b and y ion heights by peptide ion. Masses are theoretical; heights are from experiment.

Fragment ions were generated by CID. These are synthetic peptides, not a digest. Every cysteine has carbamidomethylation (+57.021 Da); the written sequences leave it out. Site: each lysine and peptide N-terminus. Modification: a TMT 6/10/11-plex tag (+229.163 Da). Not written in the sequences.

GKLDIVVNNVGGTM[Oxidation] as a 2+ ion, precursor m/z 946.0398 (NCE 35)
381.144 49 y(4)
480.212 62 y(5)
592.394 234 b(7)²⁺
594.255 37 y(6)
644.450 74 b(2)
649.416 271 b(8)²⁺
706.437 938 b(9)²⁺
708.298 86 y(7)
755.971 999 b(10)²⁺
757.534 111 b(3)
784.482 592 b(11)²⁺
807.367 62 y(8)
812.993 506 b(12)²⁺
863.517 493 b(13)²⁺
872.561 777 b(4)
906.435 222 y(9)
985.645 296 b(5)
1019.519 62 y(10)
1084.713 579 b(6)
1183.781 555 b(7)
1297.824 210 b(8)
1411.867 160 b(9)
1510.936 222 b(10)
1567.957 62 b(11)
1624.979 37 b(12)

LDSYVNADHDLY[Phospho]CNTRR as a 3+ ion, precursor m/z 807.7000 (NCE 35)
331.220 10 y(2)
343.254 70 b(1)
353.674 40 y(5)²⁺
432.268 40 y(3)
458.281 250 b(2)
475.189 30 y(6)²⁺
531.731 350 y(7)²⁺
545.313 60 b(3)
546.311 70 y(4)
589.245 140 y(8)²⁺
622.809 150 b(9)²⁺
657.774 679 y(9)²⁺
680.323 390 b(10)²⁺
706.341 150 y(5)
708.377 260 b(4)
715.288 120 y(10)²⁺
736.865 150 b(11)²⁺
750.806 130 y(11)²⁺
857.362 60 y(13)²⁺
858.379 140 b(12)²⁺
921.488 120 b(6)
938.893 70 y(14)²⁺
949.371 180 y(6)
982.409 210 y(15)²⁺
992.525 120 b(7)
995.416 30 b(14)²⁺
1039.923 120 y(16)²⁺
1045.940 80 b(15)²⁺
1062.455 280 y(7)
1107.552 999 b(8)
1123.991 290 b(16)²⁺
1177.482 100 y(8)
1244.611 30 b(9)
1314.541 40 y(9)
1359.638 100 b(10)
1429.568 10 y(10)

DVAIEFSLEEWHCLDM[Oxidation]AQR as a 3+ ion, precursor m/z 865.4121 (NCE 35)
345.197 55 b(1)
444.266 55 b(2)
515.303 166 b(3)
521.250 222 y(4)
523.729 111 y(8)²⁺
616.769 111 y(9)²⁺
628.387 222 b(4)
636.277 111 y(5)
681.290 55 y(10)²⁺
749.361 111 y(6)
757.429 389 b(5)
802.353 111 y(12)²⁺
904.498 166 b(6)
909.392 500 y(7)
919.403 111 y(14)²⁺
923.438 222 b(13)²⁺
979.980 55 b(14)²⁺
983.925 111 y(15)²⁺
991.530 166 b(7)
1037.493 999 b(15)²⁺
1046.451 333 y(8)
1104.614 55 b(8)
1111.011 111 b(16)²⁺
1146.529 111 b(17)²⁺
1210.559 166 b(18)²⁺
1232.530 111 y(9)
1233.656 222 b(9)
1361.573 55 y(10)
1362.699 389 b(10)
1548.778 111 b(11)

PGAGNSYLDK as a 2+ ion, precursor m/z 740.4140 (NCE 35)
376.276 799 y(1)
384.244 100 b(2)
427.745 10 y(5)²⁺
455.282 110 b(3)
491.303 100 y(2)
512.303 50 b(4)
513.277 10 y(7)²⁺
604.387 100 y(3)
626.346 120 b(5)
713.378 110 b(6)
767.450 80 y(4)
854.482 120 y(5)
876.441 130 b(7)
968.525 60 y(6)
989.525 120 b(8)
1025.547 180 y(7)
1096.584 50 y(8)
1104.552 999 b(9)
1153.605 60 y(9)

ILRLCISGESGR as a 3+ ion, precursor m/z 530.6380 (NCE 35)
175.119 70 y(1)
232.140 10 y(2)
253.122 10 y(5)²⁺
306.723 90 b(3)²⁺
319.172 370 y(3)
343.254 70 b(1)
363.265 20 b(4)²⁺
433.195 10 y(8)²⁺
443.281 80 b(5)²⁺
448.215 30 y(4)
456.338 90 b(2)
489.737 50 y(9)²⁺
499.823 40 b(6)²⁺
505.237 200 y(5)
543.339 80 b(7)²⁺
567.788 20 y(10)²⁺
571.849 130 b(8)²⁺
592.269 470 y(6)
612.439 10 b(3)
624.330 180 y(11)²⁺
636.371 999 b(9)²⁺
679.887 260 b(10)²⁺
705.353 160 y(7)
708.398 519 b(11)²⁺
725.523 10 b(4)
865.383 60 y(8)
885.554 10 b(5)
978.467 50 y(9)

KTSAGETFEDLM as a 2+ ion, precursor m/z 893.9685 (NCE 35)
516.808 60 b(6)²⁺
567.332 70 b(7)²⁺
587.428 30 b(1)
640.866 70 b(8)²⁺
688.476 10 b(2)
705.387 130 b(9)²⁺
755.328 20 y(6)
762.901 999 b(10)²⁺
775.508 20 b(3)
819.443 300 b(11)²⁺
846.545 30 b(4)
884.371 50 y(7)
903.566 10 b(5)
941.392 30 y(8)
1032.609 40 b(6)
1133.657 30 b(7)
1200.509 20 y(11)
1280.725 20 b(8)
1409.768 10 b(9)
1524.795 10 b(10)

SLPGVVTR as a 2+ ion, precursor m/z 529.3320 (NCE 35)
175.119 250 y(1)
276.167 40 y(2)
314.692 10 y(6)²⁺
317.202 400 b(1)
375.235 30 y(3)
430.286 669 b(2)
474.303 10 y(4)
584.361 210 b(4)
628.378 999 y(6)
683.429 789 b(5)
741.462 270 y(7)
782.497 689 b(6)
883.545 390 b(7)

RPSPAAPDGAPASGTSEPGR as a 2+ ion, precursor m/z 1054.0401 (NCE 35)
329.193 90 y(3)
386.271 40 b(1)
703.337 30 y(7)
720.839 10 y(16)²⁺
738.446 20 b(5)
790.369 10 y(8)
809.483 40 b(6)
825.426 10 b(16)²⁺
861.406 10 y(9)
889.947 40 b(17)²⁺
958.459 60 y(10)
966.984 30 b(19)²⁺
1021.563 999 b(8)
1029.496 20 y(11)
1078.584 10 b(9)
1086.517 929 y(12)
1149.621 30 b(10)
1298.597 40 y(14)
1317.711 10 b(12)
1369.634 10 y(15)
1537.724 20 y(17)
1649.844 10 b(16)
1721.809 110 y(19)
1778.887 180 b(17)
1932.961 10 b(19)

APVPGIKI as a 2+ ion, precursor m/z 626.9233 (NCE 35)
301.207 569 b(1)
378.763 150 y(5)²⁺
398.260 80 b(2)
476.823 20 y(7)²⁺
489.360 170 y(2)
497.328 410 b(3)
561.376 360 b(7)²⁺
602.444 40 y(3)
651.403 30 b(5)
659.465 50 y(4)
756.518 999 y(5)
764.487 70 b(6)
855.586 40 y(6)
952.639 969 y(7)

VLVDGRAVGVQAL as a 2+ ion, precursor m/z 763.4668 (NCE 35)
329.239 130 b(1)
331.198 10 y(3)
435.274 40 b(6)²⁺
442.323 120 b(2)
470.793 20 b(7)²⁺
520.327 30 b(8)²⁺
541.391 90 b(3)
542.809 10 y(11)²⁺
548.837 40 b(9)²⁺
586.356 10 y(6)
598.372 360 b(10)²⁺
656.418 819 b(4)
657.393 130 y(7)
662.401 879 b(11)²⁺
697.919 999 b(12)²⁺
713.440 80 b(5)
869.541 40 b(6)
870.516 899 y(9)
940.578 20 b(7)
985.543 140 y(10)
1039.646 60 b(8)
1084.611 130 y(11)
1096.668 20 b(9)
1195.736 60 b(10)
1197.695 250 y(12)
1323.795 20 b(11)

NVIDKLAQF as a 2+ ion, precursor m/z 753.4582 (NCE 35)
344.213 120 b(1)
443.282 140 b(2)
514.829 190 b(5)²⁺
556.366 90 b(3)
571.371 370 b(6)²⁺
606.889 430 b(7)²⁺
670.919 769 b(8)²⁺
671.393 999 b(4)
835.524 480 y(5)
950.551 110 y(6)
1028.651 30 b(5)
1063.635 150 y(7)
1141.734 20 b(6)
1162.703 50 y(8)
1212.772 50 b(7)